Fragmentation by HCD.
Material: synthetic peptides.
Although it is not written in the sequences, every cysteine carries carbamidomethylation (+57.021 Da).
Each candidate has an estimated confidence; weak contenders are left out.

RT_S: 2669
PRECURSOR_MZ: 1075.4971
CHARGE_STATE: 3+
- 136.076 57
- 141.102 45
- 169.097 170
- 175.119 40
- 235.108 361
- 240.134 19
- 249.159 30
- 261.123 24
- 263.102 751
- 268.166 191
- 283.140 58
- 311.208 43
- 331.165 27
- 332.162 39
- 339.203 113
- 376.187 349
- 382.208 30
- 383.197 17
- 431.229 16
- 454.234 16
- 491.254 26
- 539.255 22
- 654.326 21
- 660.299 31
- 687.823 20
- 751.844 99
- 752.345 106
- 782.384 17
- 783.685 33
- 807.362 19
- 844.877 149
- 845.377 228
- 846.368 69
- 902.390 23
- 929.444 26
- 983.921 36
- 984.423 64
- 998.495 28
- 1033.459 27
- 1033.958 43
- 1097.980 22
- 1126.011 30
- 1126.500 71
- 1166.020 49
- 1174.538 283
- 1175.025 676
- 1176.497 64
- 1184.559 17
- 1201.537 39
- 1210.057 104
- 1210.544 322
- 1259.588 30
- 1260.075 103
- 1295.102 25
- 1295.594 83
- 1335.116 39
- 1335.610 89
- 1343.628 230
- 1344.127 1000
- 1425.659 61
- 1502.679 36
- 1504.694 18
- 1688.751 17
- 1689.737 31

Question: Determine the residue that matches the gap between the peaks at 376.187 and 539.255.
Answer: The two peaks differ by 163.068; this matches tyrosine (Y), residue mass 163.063.

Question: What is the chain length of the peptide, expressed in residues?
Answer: 28 residues.

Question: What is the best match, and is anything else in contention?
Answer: DFLYPAVAPGQVYDADEQCRFQYGATSR (0.99)

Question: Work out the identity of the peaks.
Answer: 263.102 is b2, 235.108 is a2, 376.187 is b3, 1174.538 is y20^2, 1343.628 is y24^2, 845.377 is y14^2 iso1, 268.166 is internal PAV, 169.097 is internal PA, 844.877 is y14^2, 339.203 is internal PAVA, 752.345 is y12^2 iso1, 1210.057 is y21^2, 751.844 is y12^2, 1335.610 is y24-NH3^2 iso1, 984.423 is y16^2 iso1, 283.140 is internal PGQ, 136.076 is immonium Y, 1166.020 is y20-NH3^2, 141.102 is internal PA-CO, 1033.958 is y17^2 iso1, 175.119 is y1, 1335.116 is y24-NH3^2, 1201.537 is y21-NH3^2, 332.162 is internal YPA, 983.921 is y16^2, 1502.679 is y12, 660.299 is internal PGQVYD, 382.208 is internal PGQV, 1259.588 is y22^2, 1126.011 is y19^2, 1033.459 is y17^2, 491.254 is y5, 929.444 is y8, 1295.102 is y23^2, 261.123 is internal YP, 902.390 is y15^2, 539.255 is b4, 654.326 is y6, 1688.751 is y14, 782.384 is y7, 431.229 is internal YPAV